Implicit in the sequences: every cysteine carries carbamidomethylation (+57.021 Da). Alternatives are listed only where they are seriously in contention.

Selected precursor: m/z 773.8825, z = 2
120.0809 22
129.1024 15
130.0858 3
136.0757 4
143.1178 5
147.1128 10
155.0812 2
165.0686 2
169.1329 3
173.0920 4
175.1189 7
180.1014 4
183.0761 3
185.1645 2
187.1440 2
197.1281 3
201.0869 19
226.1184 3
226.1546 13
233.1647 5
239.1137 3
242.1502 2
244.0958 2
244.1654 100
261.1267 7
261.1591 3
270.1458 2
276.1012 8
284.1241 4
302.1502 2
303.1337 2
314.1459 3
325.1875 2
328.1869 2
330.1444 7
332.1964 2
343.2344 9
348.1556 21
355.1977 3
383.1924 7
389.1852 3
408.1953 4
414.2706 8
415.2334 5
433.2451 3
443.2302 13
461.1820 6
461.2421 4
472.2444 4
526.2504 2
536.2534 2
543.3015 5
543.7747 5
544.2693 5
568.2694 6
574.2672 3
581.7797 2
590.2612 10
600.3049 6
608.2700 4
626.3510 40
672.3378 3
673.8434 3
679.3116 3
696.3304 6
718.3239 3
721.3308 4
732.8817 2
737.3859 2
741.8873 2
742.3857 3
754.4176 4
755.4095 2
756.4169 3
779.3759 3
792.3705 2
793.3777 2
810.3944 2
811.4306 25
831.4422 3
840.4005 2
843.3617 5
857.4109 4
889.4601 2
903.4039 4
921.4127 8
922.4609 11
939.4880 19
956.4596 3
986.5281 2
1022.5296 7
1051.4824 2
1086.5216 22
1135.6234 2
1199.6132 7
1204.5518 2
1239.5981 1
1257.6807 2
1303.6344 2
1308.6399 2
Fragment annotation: 147.1128 y1 +K, 244.1654 y2 +P, 343.2344 y3 +V, 414.2706 y4 +A, 626.3510 y6 +PD, 811.4306 y8 +GQ, 939.4880 y9 +Q, 1086.5216 y10 +M[Oxidation], 1199.6132 y11 +L, 600.3049 y11 2+, 673.8434 y12 2+ +F, 201.0869 b2 +EA, 348.1556 b3 +F, 461.2421 b4 +L, 608.2700 b5 +M[Oxidation], 921.4127 b8 +QGQ, 129.1024 y1-H2O, 130.0858 y1-NH3, 226.1546 y2-H2O, 737.3859 y7-NH3, 922.4609 y9-NH3, 1022.5296 y10-CH4SO, 183.0761 b2-H2O, 330.1444 b3-H2O, 443.2302 b4-H2O, 590.2612 b5-H2O, 672.3378 b6-CH4SO, 718.3239 b6-H2O, 857.4109 b8-CH4SO, 903.4039 b8-H2O, 1239.5981 b12-CH4SO, 173.0920 a2, 433.2451 a4, 741.8873 precursor-CH4SO 2+, 169.1329 VP-CO internal, 197.1281 VP internal, 226.1184 QP internal, 233.1647 FL-CO internal, 261.1267 LM[Oxidation] internal, 261.1591 FL internal, 276.1012 M[Oxidation]Q internal, 284.1241 PDA internal, 314.1459 QGQ internal, 332.1964 AFL internal, 383.1924 PDAV internal, 389.1852 LM[Oxidation]Q internal, 408.1953 FLM[Oxidation] internal, 461.1820 M[Oxidation]QGQ internal, 536.2534 FLM[Oxidation]Q internal, 120.0809 immonium F, 742.3857 precursor-CH4SO 2+ isotope
Matches:
1. EAFLM[Oxidation]QGQPDAVPK | almost certain, 99%
Chemical formula: C68H107N17O22S
Calculated monoisotopic mass: 1545.7497 Da
Intensity explained: 77%
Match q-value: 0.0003

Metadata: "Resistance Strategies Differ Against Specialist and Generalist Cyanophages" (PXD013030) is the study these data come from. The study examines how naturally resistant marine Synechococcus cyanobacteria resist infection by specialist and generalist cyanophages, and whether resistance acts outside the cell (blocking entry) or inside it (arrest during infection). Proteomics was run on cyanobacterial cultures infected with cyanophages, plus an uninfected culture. Proteolysis was carried out with trypsin. Acquisition details: instrument Q Exactive, fragmentation HCD.